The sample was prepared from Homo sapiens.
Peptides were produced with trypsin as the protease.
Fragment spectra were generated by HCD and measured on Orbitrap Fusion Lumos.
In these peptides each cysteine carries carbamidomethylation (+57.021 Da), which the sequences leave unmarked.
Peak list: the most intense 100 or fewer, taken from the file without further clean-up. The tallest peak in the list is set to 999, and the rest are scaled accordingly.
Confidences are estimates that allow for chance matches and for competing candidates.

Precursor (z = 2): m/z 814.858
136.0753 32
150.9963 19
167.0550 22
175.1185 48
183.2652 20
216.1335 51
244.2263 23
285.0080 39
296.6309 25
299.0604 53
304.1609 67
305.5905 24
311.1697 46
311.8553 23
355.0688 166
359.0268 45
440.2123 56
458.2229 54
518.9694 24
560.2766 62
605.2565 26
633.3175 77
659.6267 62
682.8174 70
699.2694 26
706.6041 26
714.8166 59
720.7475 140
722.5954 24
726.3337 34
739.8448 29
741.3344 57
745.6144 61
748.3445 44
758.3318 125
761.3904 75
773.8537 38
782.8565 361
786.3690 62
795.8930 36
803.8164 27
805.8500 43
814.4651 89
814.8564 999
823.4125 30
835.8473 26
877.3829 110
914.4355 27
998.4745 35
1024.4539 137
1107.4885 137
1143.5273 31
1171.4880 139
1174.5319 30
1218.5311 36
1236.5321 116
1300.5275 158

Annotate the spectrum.
175.12 [y1+], 304.16 [y2+], 633.32 [y5+], 748.34 [y6+], 877.38 [y7+], 1024.45 [y8+], 1171.49 [y9+], 1300.53 [y10+], 714.82 [y11++], 758.33 [y12++], 458.22 [b4+], 605.26 [b5+], 1107.49 [y9-CH4SO+], 1236.53 [y10-CH4SO+], 682.82 [y11-CH4SO++], 726.33 [y12-CH4SO++], 311.17 [b3-H2O+], 440.21 [b4-H2O+], 782.86 [precursor-CH4SO++], 805.85 [precursor-H2O++], 814.86 [precursor++]

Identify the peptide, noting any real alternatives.
1. [Acetyl]-ASKEM[Oxidation]FEDTVEER, high

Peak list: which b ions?
b4 and b5.

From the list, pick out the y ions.
y1, y2, y5, y6, y7, y8, y9, y10, y11 and y12.

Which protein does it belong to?
Histone-binding protein RBBP7 (RBBP7, Q16576), residues 2 to 14.

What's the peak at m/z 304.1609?
That peak, m/z 304.1609, is y2+: the last 2 residues (ER), charge 1+.